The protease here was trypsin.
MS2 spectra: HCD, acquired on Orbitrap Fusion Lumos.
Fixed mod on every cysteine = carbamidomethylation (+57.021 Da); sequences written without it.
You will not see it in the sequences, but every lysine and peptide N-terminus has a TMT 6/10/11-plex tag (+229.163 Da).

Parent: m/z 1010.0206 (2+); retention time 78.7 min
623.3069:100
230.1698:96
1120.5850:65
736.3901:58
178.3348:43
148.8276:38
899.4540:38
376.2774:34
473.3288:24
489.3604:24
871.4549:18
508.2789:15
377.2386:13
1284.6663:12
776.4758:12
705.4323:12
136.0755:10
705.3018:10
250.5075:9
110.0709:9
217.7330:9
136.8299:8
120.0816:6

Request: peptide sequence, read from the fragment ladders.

At charge 2+, a precursor m/z of 1010.0206 gives a neutral mass of 2018.027 Da.

Reading from the C-terminal end, the y series starts at water plus a proton (19.018):
y1 376.2774: +357.2596 = K(+229.16)
y2 489.3604: +113.0830 = L/I
y4 705.4323: +216.0719 = a gap that may be D + T, or E + S (this step gives no order)
y5 776.4758: +71.0435 = A
y(n) 1120.5850: +344.1092 = an unread stretch
From the last y ion to the whole peptide (MH+): 898.45 = an unread stretch

The b ions, taken from the N-terminus, build up from a proton (1.007):
b1 377.2386: +376.2313 = F with the terminal +229.16
b2 508.2789: +131.0403 = M
b3 623.3069: +115.0280 = D
b4 736.3901: +113.0832 = L/I
b5 899.4540: +163.0639 = Y

What the steps support is FMDLY<344.1092>A<216.0719>LK; they leave the rest open. L = Leu or Ile.

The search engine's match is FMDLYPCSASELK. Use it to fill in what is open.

344.1092 Da is PC[+57.0215]S, whose residues add up to 344.115.
216.0719 Da is SE, whose residues add up to 216.075.
Peptide mass: 2018.026 Da (calculated).

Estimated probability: 99%
Ion assignments: y1 at 376.2774, y2 at 489.3604, y4 at 705.4323, y5 at 776.4758, y8 at 1120.5850, b1 at 377.2386, b2 at 508.2789, b3 at 623.3069, b4 at 736.3901, b5 at 899.4540, a5 at 871.4549, F immonium at 120.0816, Y immonium at 136.0755, tag ion at 230.1698